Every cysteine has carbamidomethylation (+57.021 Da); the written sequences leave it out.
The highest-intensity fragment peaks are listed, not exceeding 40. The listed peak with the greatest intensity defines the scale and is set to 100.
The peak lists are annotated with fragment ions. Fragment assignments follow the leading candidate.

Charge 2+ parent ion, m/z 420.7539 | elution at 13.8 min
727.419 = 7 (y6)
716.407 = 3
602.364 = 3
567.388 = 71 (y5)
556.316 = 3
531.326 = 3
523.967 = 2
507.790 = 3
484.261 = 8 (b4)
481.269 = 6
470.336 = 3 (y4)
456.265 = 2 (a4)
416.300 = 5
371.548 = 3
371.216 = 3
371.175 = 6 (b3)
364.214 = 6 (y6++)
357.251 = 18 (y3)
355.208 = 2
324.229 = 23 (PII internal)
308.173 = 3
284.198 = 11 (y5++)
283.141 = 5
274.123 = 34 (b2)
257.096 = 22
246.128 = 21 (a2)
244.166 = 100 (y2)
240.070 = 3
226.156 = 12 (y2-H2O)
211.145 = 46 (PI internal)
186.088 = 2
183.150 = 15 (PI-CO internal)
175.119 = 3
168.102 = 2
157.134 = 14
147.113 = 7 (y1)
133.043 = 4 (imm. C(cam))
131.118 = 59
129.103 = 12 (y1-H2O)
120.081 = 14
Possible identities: {"LCPIIPK": "secure, 99%"}
PTMs: only the fixed ones; Chemical formula: C39H69N9O9S; Calculated mass: 839.4939 Da; Intensity explained: 71%; Bond coverage: 6 of 6; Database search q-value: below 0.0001; Source protein: Tudor domain-containing protein 1 (Tdrd1, Q99MV1); Precursor neutral mass: 839.493 Da; Order not shown by the fragments: none
Apparently also in the isolation window: FPGQLNADLRK (3+), giving y3 416.300, y4 531.326, y5 602.364, y6 716.407

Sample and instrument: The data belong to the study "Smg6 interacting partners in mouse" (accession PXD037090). Species: Mus musculus. Recorded for this sample: material: chromatoid body from testis; genotype: control (Smg6 floxed, Ngn3-Cre negative); extract: DDX4 immunoprecipitation (chromatoid body isolation). The proteins underwent trypsin digestion. Measured on LTQ Orbitrap Elite (HCD).